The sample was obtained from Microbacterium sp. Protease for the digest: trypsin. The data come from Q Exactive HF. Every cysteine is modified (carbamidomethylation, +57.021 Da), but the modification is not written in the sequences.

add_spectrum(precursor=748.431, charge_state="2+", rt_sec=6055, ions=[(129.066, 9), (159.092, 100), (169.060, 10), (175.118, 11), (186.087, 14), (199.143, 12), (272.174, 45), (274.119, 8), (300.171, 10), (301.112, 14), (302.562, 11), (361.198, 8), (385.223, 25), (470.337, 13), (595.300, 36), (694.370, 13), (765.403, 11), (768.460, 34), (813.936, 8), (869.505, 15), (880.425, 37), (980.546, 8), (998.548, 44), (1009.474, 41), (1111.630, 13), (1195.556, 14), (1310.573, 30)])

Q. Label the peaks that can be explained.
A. immonium W = 159.09; b2 = 199.14; internal WL-CO = 272.17; internal WL = 300.17; b3 = 385.22; y4 = 470.34; y7 = 768.46; y8 = 869.51; y9-H2O = 980.55; y9 = 998.55; y10 = 1111.63

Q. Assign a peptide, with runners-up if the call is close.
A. VVWLETPSNPLLK
Reliability: 0.99
Alternatives: none
Likely interfering peptide: GQDWEDAVAYWR (2+, m/z 748.33): y1 = 175.12; b2 = 186.09; b3 = 301.11; y2 = 361.20; y4 = 595.30; y6 = 765.40; y7 = 880.43; y8 = 1009.47; y9 = 1195.56; y10 = 1310.57